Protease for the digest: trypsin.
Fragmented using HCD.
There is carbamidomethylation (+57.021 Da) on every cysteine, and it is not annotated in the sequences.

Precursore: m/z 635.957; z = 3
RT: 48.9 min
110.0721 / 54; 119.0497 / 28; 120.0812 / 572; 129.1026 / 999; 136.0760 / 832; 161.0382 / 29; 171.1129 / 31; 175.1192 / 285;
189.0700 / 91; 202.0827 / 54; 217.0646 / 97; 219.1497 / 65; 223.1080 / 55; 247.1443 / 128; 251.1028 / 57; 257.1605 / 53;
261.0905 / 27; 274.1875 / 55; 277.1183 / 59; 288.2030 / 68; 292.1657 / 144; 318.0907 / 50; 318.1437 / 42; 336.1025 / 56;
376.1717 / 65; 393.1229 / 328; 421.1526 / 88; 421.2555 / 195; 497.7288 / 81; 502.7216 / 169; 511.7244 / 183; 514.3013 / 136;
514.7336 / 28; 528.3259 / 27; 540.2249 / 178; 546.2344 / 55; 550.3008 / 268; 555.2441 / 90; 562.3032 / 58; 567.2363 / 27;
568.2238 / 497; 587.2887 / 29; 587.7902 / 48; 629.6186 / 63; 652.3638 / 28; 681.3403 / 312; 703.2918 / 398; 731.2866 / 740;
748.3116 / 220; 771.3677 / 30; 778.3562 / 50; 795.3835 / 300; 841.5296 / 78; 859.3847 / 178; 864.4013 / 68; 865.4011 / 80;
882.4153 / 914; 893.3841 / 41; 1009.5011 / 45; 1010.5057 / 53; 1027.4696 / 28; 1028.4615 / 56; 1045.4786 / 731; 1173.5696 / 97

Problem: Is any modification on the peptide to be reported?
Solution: No, nothing to report.

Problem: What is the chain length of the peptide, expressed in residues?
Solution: The peptide is 15 residues long.

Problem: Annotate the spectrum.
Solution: 882.42 [y7] | 136.08 [immonium Y] | 1045.48 [y8] | 120.08 [immonium F] | 681.34 [y5] | 795.38 [y6] | 175.12 [y1] | 550.30 [y4] | 421.26 [y3] | 292.17 [int YK] | 247.14 [int FV] | 1173.57 [y9] | 864.40 [y7-H2O] | 219.15 [int FV-CO] | 277.12 [int EF] | 251.10 [int YS] | 1028.46 [y8-NH3] | 223.11 [int YS-CO] | 274.19 [y2] | 202.08 [int SN] | 257.16 [y2-NH3] | 778.36 [y6-NH3] | 587.29 [y9 2+] | 1027.47 [y8-H2O] | 514.73 [y8-NH3 2+] | 261.09 [int ME]

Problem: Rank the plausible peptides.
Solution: MSFGFYKYSNMEFVR (0.90)

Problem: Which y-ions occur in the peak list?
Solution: y1, y2, y3, y4, y5, y6, y7, y8 and y9.

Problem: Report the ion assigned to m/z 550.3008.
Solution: m/z 550.3008 corresponds to y4, i.e. the last 4 residues (EFVR), charge 1+.

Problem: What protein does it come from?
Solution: Uncharacterized protein KIAA0930 (KIAA0930, Q6ICG6), residues 230 to 244.

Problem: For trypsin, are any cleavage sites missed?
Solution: The chain stayed uncut after K7, which makes 1.